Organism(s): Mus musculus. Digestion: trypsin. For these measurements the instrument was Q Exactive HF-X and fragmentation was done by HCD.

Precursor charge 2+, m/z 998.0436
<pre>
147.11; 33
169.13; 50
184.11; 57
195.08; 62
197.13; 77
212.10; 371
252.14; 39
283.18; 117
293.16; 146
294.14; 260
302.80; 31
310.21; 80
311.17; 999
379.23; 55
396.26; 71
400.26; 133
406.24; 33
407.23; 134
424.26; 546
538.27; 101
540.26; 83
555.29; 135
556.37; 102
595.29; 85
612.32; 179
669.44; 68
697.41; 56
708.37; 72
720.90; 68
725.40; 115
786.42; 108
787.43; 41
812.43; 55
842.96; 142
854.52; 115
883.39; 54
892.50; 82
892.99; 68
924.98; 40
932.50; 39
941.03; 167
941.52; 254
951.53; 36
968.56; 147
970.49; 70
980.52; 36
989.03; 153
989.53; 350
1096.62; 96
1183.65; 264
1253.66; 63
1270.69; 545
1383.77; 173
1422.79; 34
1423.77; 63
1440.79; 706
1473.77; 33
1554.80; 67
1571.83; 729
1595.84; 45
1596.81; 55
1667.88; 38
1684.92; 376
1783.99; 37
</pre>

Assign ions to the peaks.
- 147.11: y1 +K
- 400.26: y4 +GPV
- 669.44: y6 +LR
- 854.52: y8 +GQ
- 968.56: y9 +N
- 1096.62: y10 +Q
- 1183.65: y11 +S
- 1270.69: y12 +S
- 1383.77: y13 +L
- 1440.79: y14 +G
- 720.90: y14++
- 1571.83: y15 +M
- 786.42: y15++
- 1684.92: y16 +I
- 842.96: y16++
- 1783.99: y17 +V
- 892.50: y17++
- 941.03: y18++ +P
- 212.10: b2 +NP
- 311.17: b3 +V
- 424.26: b4 +I
- 555.29: b5 +M
- 612.32: b6 +G
- 725.40: b7 +L
- 812.43: b8 +S
- 1595.84: b15
- 924.98: b18++ +GPV
- 951.53: y9-NH3
- 1253.66: y12-NH3
- 1422.79: y14-H2O
- 1423.77: y14-NH3
- 1554.80: y15-NH3
- 1667.88: y16-NH3
- 932.50: y18-NH3++
- 195.08: b2-NH3
- 293.16: b3-H2O
- 294.14: b3-NH3
- 406.24: b4-H2O
- 407.23: b4-NH3
- 538.27: b5-NH3
- 595.29: b6-NH3
- 708.37: b7-NH3
- 184.11: a2
- 283.18: a3
- 396.26: a4
- 697.41: a7
- 989.03: prec-H2O++
- 989.53: prec-NH3++
- 169.13: PV-CO internal
- 197.13: PV internal
- 310.21: PVI internal
- 941.52: y18++ iso1

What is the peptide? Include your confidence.
NPVIMGLSSQNGQLRGPVK
Certainty: secure, 99%
Alternatives: n/a

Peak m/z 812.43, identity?
Ion: b8. m/z: 812.43. Corresponds to the first 8 residues (NPVIMGLS), charge 1+.

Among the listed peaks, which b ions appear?
b2, b3, b4, b5, b6, b7, b8, b15 and b18.

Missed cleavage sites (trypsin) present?
1, namely after R15.

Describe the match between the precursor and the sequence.
Calculated m/z 998.0438 implies an error of -0.2 ppm.